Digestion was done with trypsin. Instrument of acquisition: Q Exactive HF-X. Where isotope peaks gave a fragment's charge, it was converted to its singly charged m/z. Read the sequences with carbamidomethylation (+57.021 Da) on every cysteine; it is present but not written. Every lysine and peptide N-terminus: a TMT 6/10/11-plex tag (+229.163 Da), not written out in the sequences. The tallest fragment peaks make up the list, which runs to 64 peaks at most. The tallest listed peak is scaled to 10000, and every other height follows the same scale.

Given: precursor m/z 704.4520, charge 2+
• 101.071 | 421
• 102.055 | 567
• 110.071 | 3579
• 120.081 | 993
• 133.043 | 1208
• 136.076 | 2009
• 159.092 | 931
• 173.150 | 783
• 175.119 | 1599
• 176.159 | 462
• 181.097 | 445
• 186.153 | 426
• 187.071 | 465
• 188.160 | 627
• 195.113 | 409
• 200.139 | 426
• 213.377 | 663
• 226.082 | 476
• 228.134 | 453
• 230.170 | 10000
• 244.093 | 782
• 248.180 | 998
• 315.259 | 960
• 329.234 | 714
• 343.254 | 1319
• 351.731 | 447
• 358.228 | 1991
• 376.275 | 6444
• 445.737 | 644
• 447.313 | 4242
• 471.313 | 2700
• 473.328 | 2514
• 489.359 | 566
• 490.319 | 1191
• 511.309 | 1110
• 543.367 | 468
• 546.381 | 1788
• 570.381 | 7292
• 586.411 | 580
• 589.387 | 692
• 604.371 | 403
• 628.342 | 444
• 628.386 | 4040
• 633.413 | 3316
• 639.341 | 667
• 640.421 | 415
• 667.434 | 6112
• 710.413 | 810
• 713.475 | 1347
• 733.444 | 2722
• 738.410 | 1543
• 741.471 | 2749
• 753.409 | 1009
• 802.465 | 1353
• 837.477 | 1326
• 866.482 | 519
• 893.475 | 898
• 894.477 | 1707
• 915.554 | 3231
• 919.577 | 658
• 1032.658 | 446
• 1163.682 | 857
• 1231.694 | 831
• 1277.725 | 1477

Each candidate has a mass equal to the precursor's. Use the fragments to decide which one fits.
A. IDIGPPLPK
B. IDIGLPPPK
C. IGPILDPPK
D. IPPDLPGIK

Answer: B (IDIGLPPPK). Counting the matched b and y ions gives 5 for A, 7 for B, 4 for C and 4 for D.

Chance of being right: 99%
What each peak is: tag ion at 230.17; y3 at 570.38; y1 at 376.28; y4 at 667.43; b4 at 628.39; b5 at 741.47; y2 at 473.33; a5 at 713.48; b1 at 343.25; a1 at 315.26; a3 at 543.37